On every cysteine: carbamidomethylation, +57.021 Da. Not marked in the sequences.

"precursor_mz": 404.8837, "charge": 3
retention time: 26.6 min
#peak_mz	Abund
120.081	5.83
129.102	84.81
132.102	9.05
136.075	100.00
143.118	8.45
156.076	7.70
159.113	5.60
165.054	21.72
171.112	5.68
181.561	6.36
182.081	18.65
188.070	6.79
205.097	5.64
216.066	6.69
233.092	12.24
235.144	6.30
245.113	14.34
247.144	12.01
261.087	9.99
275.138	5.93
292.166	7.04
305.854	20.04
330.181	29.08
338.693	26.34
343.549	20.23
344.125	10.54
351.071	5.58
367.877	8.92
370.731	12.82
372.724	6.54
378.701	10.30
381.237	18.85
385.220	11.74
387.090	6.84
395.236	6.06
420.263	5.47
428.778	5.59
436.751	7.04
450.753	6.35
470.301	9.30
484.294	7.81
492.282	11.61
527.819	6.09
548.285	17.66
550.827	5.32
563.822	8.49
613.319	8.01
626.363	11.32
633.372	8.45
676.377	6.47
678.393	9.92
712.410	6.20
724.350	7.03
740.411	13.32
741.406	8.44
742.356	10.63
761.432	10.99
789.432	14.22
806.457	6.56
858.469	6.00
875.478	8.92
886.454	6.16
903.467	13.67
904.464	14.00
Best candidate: KYVERIQNY
Certainty: high
Modified residues: none | Formula: C55H85N15O16 | Monoisotopic mass: 1211.6299 Da | Precursor mass error: -0.5 ppm | Matched intensity: 32% | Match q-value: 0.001 | Protein: Superkiller complex protein 3 (SKIC3, Q6PGP7) | Position in protein: 971-979 | Protein's organism: Homo sapiens | Precursor neutral mass: 1211.629 Da | Termini: one end was not made by the enzyme | Order taken from the database: K1-Y2, V3-R5, Q7-N8
Peak identities:
136.075 → immonium Y
330.181 → b5-NH3++
338.693 → b5++
182.081 → y1
548.285 → internal YVER
904.464 → y7-H2O isotope
903.467 → y7-H2O
385.220 → internal VER
292.166 → b2
676.377 → b5
450.753 → b7-NH3++
395.236 → b6++
275.138 → b2-NH3

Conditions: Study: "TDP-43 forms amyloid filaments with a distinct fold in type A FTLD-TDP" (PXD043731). Sample origin: Homo sapiens. The peptides come from proteins digested with chymotrypsin. Instrument: Orbitrap Eclipse, HCD.